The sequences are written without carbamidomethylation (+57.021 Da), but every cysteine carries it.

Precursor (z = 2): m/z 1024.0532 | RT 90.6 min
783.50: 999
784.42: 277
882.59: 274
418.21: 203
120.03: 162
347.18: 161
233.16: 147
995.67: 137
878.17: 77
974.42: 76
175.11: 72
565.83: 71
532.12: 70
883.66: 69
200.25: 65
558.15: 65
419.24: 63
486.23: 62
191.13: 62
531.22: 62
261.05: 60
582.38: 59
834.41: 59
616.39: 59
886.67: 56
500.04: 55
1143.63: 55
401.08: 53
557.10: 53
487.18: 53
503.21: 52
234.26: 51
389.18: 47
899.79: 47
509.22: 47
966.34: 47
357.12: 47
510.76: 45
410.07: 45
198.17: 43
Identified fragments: 175.11 is y1 +R; 783.50 is y7; 882.59 is y8 +V; 995.67 is y9 +L; 347.18 is b3 +FAQ; 418.21 is b4 +A; 531.22 is b5 +I; 834.41 is b8 +DTS; 401.08 is b4-NH3; 191.13 is a2; 503.21 is a5; 419.24 is b4 iso1; 784.42 is y7 iso1; 883.66 is y8 iso1
Rank 1: FAQAIDTSAFLVPQQAIAR
Chance of being right: 99%
PTMs: none; Matched intensity: 60%; Cleavages seen: 8 of 18; Residues the ladder does not order: F1-Q3, D6-S8, A9-F10, P13-A18

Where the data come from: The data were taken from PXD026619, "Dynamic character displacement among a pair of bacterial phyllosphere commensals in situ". Organisms in this study: Rhizobium sp. Leaf68 and Sphingomonas sp. Leaf257. Two leaf commensal bacteria, Sphingomonas Leaf257 and Rhizobium Leaf68, were recovered from Arabidopsis phyllosphere after mono- or co-colonization and their proteomes compared. Growth on agar served as a reference to in planta conditions. The aim was to test whether co-occurrence shifts proteome allocation. Digestion was done with trypsin. Instrument: Orbitrap Fusion, HCD. Fragment masses are of low resolution, good to about 0.5 m/z.